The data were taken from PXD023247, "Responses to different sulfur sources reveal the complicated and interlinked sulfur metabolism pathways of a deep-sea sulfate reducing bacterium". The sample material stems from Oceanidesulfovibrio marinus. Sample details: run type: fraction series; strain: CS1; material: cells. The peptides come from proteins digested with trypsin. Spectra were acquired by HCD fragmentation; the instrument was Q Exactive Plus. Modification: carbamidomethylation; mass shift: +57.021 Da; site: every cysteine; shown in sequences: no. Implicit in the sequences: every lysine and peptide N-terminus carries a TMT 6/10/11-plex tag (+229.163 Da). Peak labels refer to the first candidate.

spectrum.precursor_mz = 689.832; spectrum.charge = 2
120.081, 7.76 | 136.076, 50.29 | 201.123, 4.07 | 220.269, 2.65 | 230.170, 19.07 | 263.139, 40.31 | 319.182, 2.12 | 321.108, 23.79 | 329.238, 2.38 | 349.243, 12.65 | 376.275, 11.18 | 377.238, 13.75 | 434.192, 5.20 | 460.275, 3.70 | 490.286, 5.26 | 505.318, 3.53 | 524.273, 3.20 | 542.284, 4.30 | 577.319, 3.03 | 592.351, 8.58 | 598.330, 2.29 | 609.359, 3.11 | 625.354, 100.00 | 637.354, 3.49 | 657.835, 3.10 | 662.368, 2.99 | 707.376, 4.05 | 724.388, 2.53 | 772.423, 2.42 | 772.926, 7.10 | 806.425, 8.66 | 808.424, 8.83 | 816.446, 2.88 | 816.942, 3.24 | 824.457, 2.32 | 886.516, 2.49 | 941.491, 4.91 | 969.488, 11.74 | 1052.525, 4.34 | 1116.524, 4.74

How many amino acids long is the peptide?
10 residues.

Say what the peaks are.
136.076 [Y immonium], 263.139 [y2+], 230.170 [whole tag], 969.488 [b7+], 806.425 [b6+], 120.081 [F immonium], 941.491 [a7+], 1116.524 [b8+], 1052.525 [b8-CH4SO+], 657.835 [precursor-CH4SO++], 662.368 [b4+], 329.238 [b1+]

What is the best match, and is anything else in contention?
1. VGFESGYM[Oxidation]PF (prob. 99%)

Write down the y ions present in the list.
y2.

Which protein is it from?
Amino acid ABC transporter substrate-binding protein (DQK91_19230, A0A6P1ZBH2), residues 42 to 51.

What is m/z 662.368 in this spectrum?
The signal at m/z 662.368 corresponds to b4+, namely the first 4 residues (VGFE), charge 1+.

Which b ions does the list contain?
b1, b4, b6, b7 and b8.